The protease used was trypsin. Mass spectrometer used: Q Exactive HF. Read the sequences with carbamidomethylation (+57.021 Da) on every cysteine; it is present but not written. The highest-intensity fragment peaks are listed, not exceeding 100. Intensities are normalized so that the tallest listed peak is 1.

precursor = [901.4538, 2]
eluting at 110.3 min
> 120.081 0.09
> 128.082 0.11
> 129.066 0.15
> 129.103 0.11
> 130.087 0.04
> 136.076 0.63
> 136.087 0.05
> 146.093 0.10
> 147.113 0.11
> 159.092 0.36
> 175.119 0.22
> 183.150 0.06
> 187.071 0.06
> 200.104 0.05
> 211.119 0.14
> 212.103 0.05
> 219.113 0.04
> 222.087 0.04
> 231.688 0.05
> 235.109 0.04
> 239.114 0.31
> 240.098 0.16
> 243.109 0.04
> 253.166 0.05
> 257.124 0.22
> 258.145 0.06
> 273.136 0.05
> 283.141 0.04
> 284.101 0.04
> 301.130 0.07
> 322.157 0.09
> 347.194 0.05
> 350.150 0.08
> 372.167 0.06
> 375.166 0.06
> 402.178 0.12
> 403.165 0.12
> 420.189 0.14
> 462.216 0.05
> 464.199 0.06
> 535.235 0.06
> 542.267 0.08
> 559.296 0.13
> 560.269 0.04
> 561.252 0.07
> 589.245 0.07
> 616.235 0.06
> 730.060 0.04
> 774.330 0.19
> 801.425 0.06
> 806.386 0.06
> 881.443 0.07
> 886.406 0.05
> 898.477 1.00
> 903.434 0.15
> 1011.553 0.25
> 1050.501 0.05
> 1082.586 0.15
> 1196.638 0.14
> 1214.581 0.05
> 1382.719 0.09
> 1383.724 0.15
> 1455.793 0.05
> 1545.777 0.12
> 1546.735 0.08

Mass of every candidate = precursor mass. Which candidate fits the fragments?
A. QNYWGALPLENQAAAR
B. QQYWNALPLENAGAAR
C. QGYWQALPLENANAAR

Chosen: B (QQYWNALPLENAGAAR). Match counts for b and y ions: 3 for A, 11 for B and 2 for C.

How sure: confident
Assignments: [(175.119, "y1"), (559.296, "y6"), (801.425, "y8"), (898.477, "y9"), (1011.553, "y10"), (1082.586, "y11"), (1196.638, "y12"), (1382.719, "y13"), (1545.777, "y14"), (257.124, "b2"), (420.189, "b3"), (542.267, "y6-NH3"), (881.443, "y9-NH3"), (239.114, "b2-H2O"), (240.098, "b2-NH3"), (402.178, "b3-H2O"), (403.165, "b3-NH3"), (589.245, "b4-NH3"), (774.330, "b6-NH3"), (129.066, "internal AG"), (200.104, "internal AGA"), (243.109, "internal NAG"), (273.136, "internal WN-CO"), (301.130, "internal WN"), (322.157, "internal YW-CO"), (350.150, "internal YW"), (372.167, "internal WNA"), (535.235, "internal YWNA"), (136.076, "imm Y"), (159.092, "imm W")]